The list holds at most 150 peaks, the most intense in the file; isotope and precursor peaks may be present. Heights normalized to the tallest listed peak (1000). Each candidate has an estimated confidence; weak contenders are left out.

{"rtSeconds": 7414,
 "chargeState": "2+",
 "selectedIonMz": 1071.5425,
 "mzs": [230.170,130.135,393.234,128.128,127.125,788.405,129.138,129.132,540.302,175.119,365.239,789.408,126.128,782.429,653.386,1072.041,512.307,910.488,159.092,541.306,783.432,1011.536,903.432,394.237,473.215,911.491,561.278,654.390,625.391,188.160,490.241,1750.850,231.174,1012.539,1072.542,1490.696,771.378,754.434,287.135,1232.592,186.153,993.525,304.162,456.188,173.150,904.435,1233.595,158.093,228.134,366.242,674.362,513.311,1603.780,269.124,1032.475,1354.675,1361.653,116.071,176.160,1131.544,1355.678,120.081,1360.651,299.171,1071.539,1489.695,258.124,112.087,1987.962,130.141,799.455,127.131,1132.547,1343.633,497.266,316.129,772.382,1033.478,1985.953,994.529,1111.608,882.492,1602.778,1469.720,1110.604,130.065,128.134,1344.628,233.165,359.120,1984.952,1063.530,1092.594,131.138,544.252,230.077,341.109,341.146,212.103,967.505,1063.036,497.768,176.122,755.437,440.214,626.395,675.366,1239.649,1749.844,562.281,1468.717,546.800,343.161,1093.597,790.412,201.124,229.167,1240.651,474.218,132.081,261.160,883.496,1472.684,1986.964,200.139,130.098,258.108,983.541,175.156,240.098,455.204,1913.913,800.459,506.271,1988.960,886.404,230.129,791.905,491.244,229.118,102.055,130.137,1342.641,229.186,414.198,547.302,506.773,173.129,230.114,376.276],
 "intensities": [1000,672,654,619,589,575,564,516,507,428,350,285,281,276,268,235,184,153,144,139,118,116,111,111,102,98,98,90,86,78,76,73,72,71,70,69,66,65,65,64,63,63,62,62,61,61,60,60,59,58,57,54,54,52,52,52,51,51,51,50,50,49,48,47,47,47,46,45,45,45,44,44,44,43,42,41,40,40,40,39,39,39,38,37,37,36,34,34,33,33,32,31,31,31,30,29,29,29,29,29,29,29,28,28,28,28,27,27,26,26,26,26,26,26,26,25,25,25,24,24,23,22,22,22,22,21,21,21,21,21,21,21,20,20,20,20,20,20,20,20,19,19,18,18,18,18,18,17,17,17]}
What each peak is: 175.119 is y1 +R | 304.162 is y2 +E | 490.241 is y3 +W | 561.278 is y4 +A | 674.362 is y5 +L | 788.405 is y6 +N | 903.432 is y7 +D | 1032.475 is y8 +E | 1131.544 is y9 +V | 1232.592 is y10 +T | 1360.651 is y11 +Q | 1489.695 is y12 +E | 1602.778 is y13 +L | 1749.844 is y14 +F | 393.234 is b1 +[TMT6plex]-Y | 540.302 is b2 +F | 653.386 is b3 +L | 782.429 is b4 +E | 910.488 is b5 +Q | 1011.536 is b6 +T | 1110.604 is b7 +V | 1239.649 is b8 +E | 1354.675 is b9 +D | 1468.717 is b10 +N | 158.093 is y1-NH3 | 287.135 is y2-NH3 | 473.215 is y3-NH3 | 544.252 is y4-NH3 | 771.378 is y6-NH3 | 886.404 is y7-NH3 | 1342.641 is y11-H2O | 1343.633 is y11-NH3 | 993.525 is b6-H2O | 1092.594 is b7-H2O | 365.239 is a1 | 512.307 is a2 | 625.391 is a3 | 754.434 is a4 | 882.492 is a5 | 983.541 is a6 | 1063.036 is prec-NH3 2+ | 1071.539 is prec 2+ | 173.129 is internal-TV-CO | 200.139 is internal-NL-CO | 201.124 is internal-TV | 212.103 is internal-QT-H2O | 228.134 is internal-NL | 229.118 is internal-VE | 230.077 is internal-DN | 230.114 is internal-QT | 230.129 is internal-AW-CO | 233.165 is internal-FL-CO | 240.098 is internal-EQ-H2O | 258.108 is internal-EQ | 258.124 is internal-AW | 261.160 is internal-FL | 299.171 is internal-NLA | 316.129 is internal-WE | 341.109 is internal-EDN-H2O | 343.161 is internal-DNL | 359.120 is internal-EDN | 414.198 is internal-DNLA | 102.055 is immonium E | 112.087 is immonium R-NH3 | 120.081 is immonium F | 159.092 is immonium W | 230.170 is tag ion | 126.128 is tag reporter | 127.125 is tag reporter | 127.131 is tag reporter | 128.128 is tag reporter | 128.134 is tag reporter | 129.132 is tag reporter | 129.138 is tag reporter | 130.135 is tag reporter | 130.137 is tag reporter | 130.141 is tag reporter | 131.138 is tag reporter | 176.122 is y1 13C | 231.174 is tag ion 13C | 366.242 is a1 13C | 394.237 is b1 13C | 474.218 is y3-NH3 13C | 491.244 is y3 13C | 513.311 is a2 13C | 541.306 is b2 13C | 562.281 is y4 13C | 626.395 is a3 13C | 654.390 is b3 13C | 675.366 is y5 13C | 755.437 is a4 13C | 772.382 is y6-NH3 13C | 783.432 is b4 13C | 789.408 is y6 13C | 790.412 is y6 13C2 | 883.496 is a5 13C | 904.435 is y7 13C | 911.491 is b5 13C | 994.529 is b6-H2O 13C | 1012.539 is b6 13C | 1033.478 is y8 13C | 1063.530 is prec-NH3 2+ 13C | 1093.597 is b7-H2O 13C | 1111.608 is b7 13C | 1132.547 is y9 13C | 1233.595 is y10 13C | 1240.651 is b8 13C | 1344.628 is y11-NH3 13C | 1355.678 is b9 13C | 1361.653 is y11 13C | 1469.720 is b10 13C | 1490.696 is y12 13C | 1603.780 is y13 13C
Assignment: [TMT6plex]-YFLEQTVEDNLAWER (99%)
PTMs: a TMT 6/10/11-plex tag on the N-terminus | Calculated mass: 2141.0632 Da | Precursor mass error: +3.4 ppm | Bonds covered: 14 of 14 | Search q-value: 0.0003 | Stretches of unproven order: none

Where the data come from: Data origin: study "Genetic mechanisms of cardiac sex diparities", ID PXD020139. The sample analysed here came from Mus musculus. The sample: material: heart; mixed conditions: sexes and strains or genotypes in one TMT set; fraction: 3. The protease used was trypsin. Instrument used: Q Exactive HF. Fragmentation used: HCD.